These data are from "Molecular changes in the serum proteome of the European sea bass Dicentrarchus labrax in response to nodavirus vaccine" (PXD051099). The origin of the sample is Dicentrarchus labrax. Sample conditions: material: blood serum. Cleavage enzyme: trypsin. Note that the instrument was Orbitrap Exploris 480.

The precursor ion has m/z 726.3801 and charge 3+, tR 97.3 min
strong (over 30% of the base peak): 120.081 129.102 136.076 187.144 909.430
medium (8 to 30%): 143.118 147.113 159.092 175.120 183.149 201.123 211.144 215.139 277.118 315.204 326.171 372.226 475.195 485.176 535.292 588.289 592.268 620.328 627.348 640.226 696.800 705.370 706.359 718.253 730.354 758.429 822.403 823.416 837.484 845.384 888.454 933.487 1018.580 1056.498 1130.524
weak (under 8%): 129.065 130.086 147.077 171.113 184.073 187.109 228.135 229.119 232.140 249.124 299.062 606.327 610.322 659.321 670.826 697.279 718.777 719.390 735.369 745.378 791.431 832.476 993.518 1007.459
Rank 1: AVTQNLPLPLDGIDAALC[Carbamidomethyl]N[Ammonia-loss]AK (0.65)
Ions assigned:
- 129.10: y1-H2O
- 130.09: y1-NH3
- 143.12: a2
- 147.11: y1
- 171.11: b2
- 201.12: y2-NH3
- 475.20: y4
- 588.29: y5
- 610.32: b6-NH3
- 627.35: b6
- 659.32: y6
- 670.83: y13++
- 730.35: y7
- 837.48: b8
- 845.38: y8
- 1130.52: y11